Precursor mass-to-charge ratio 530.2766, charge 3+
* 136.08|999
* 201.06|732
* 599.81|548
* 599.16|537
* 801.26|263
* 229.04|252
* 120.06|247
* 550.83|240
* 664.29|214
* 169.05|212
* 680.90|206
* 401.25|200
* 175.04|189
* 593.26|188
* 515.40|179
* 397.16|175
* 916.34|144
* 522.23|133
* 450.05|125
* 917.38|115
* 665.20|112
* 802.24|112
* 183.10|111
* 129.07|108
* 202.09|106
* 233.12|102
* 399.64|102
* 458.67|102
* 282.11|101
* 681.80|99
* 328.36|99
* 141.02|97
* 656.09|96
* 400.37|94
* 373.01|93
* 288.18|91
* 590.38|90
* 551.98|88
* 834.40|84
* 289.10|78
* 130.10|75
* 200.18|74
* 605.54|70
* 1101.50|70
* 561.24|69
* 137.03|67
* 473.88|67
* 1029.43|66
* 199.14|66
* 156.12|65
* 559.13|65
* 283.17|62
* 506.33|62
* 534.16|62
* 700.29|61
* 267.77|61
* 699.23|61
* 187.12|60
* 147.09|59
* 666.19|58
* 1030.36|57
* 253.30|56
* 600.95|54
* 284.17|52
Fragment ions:
- 175.04: y1 +R
- 288.18: y2 +I
- 522.23: y4 +SF
- 593.26: y5 +A
- 664.29: y6 +A
- 801.26: y7 +H
- 401.25: y7(2+)
- 267.77: y7(3+)
- 916.34: y8 +D
- 458.67: y8(2+)
- 1029.43: y9 +L
- 515.40: y9(2+)
- 550.83: y10(2+) +A
- 599.81: y11(2+) +P
- 680.90: y12(2+) +Y
- 229.04: b2 +DL
- 534.16: b10(2+)
- 506.33: y9-H2O(2+)
- 590.38: y11-H2O(2+)
- 201.06: a2
- 120.06: Imm-F
- 136.08: Imm-Y
- 665.20: y6 13C
- 802.24: y7 13C
What it could be:
1. DLYPALDHAASFIR 99%
Modifications: none; Theoretical neutral mass: 1587.8045 Da; Error: +2.2 ppm; Share of listed intensity explained: 59%; Source protein: LanC-like protein 3 homolog (CG2061, Q9Y0Y7); Position in protein: 78-91; Organism: Drosophila melanogaster; Precursor neutral mass: 1587.808 Da; Stretches of unproven order: D1-L2, S11-F12

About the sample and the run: Species in the dataset: Drosophila melanogaster and Homo sapiens. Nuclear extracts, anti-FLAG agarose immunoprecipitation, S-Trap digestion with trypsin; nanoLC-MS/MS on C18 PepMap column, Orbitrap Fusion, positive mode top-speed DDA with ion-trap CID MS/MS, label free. Recorded for this sample: strain: S2. The proteins underwent trypsin digestion. The instrument was Orbitrap Fusion. Fragment m/z values are accurate only to about 0.5.